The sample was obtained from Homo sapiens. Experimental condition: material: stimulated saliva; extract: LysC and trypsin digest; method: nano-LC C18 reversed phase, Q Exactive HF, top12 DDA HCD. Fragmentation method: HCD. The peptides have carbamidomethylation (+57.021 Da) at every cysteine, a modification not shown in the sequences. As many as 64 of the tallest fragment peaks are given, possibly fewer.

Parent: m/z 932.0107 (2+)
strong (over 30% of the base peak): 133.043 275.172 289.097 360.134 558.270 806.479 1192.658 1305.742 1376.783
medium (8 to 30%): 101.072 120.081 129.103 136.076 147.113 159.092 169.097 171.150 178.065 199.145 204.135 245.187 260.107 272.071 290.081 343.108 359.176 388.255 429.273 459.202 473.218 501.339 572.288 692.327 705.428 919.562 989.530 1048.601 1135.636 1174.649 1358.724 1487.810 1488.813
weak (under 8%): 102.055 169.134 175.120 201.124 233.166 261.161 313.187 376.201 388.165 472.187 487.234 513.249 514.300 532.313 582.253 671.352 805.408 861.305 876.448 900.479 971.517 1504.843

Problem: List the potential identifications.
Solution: VVCQALGSEITGFLLAGK
Chance of being right: 0.99

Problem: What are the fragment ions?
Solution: 101.072: Imm-Q, 102.055: Imm-E, 120.081: Imm-F, 129.103: y1-H2O, 133.043: Imm-C(cam), 147.113: y1, 171.150: a2, 199.145: b2, 204.135: y2, 233.166: internal FL-CO, 260.107: internal VC, 261.161: internal FL, 275.172: y3, 289.097: internal CQ, 313.187: internal QAL, 359.176: b3, 360.134: internal CQA, 388.165: internal VCQ, 388.255: y4, 459.202: internal VCQA, 473.218: internal CQAL, 487.234: b4, 501.339: y5, 558.270: b5, 671.352: b6, 705.428: y7, 806.479: y8, 919.562: y9, 1048.601: y10, 1135.636: y11, 1174.649: y12-H2O, 1192.658: y12, 1305.742: y13, 1376.783: y14, 1487.810: y15-NH3, 1488.813: y15-NH3 iso1, 1504.843: y15